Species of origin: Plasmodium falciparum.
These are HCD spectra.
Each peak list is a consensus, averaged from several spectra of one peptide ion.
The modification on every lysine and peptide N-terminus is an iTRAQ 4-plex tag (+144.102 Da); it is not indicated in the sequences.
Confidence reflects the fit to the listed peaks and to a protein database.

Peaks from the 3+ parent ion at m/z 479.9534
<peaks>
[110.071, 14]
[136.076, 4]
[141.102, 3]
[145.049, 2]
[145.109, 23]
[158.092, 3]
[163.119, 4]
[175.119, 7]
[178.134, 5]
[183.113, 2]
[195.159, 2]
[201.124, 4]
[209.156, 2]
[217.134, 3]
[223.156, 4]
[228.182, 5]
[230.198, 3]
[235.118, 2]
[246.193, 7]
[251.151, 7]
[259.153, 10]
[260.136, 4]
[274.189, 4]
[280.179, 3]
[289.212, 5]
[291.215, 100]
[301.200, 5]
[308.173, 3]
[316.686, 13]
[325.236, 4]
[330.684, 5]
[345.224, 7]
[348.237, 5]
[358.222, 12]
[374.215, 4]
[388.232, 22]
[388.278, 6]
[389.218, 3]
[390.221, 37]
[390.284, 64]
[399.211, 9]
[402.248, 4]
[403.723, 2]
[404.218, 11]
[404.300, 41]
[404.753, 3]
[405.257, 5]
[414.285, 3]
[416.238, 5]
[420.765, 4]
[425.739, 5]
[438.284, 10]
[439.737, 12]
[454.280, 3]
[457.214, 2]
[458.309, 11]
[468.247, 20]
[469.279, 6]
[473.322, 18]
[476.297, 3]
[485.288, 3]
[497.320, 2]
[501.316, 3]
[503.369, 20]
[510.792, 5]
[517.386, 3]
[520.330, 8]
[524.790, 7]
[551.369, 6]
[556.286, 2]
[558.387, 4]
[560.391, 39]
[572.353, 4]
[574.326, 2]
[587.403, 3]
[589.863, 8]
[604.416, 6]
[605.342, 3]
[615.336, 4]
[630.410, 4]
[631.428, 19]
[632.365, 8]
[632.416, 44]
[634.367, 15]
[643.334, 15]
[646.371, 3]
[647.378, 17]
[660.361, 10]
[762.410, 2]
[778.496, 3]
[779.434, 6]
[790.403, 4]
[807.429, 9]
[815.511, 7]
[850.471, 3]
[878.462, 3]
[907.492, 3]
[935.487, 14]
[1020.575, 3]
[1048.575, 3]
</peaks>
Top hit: DRPFFAGLVK (confidence 0.99)
Modified residues: only the fixed ones
Chemical formula: C63[13C]6H108N16[15N]2O15
Theoretical neutral mass: 1436.8384 Da
Intensity explained: 47%
Backbone bonds with an ion: 8 of 9
Labelled peaks:
- y_1, 291.215
- y_2, 390.284
- y_3, 503.369
- y_4, 560.391
- y_5, 631.428
- y_6, 778.496
- y_9++, 589.863
- b_1, 260.136
- b_2, 416.238
- b_4, 660.361
- b_4++, 330.684
- b_5, 807.429
- b_5++, 404.218
- b_6, 878.462
- b_6++, 439.737
- b_7, 935.487
- b_7++, 468.247
- b_8, 1048.575
- b_8++, 524.790
- b_9++, 574.326
- y_1-NH3, 274.189
- b_2-NH3, 399.211
- b_4-NH3, 643.334
- b_5-NH3, 790.403
- a_4, 632.365
- a_5, 779.434
- a_6, 850.471
- a_7, 907.492
- a_8, 1020.575
- internal FAGL, 389.218
- whole tag, 145.109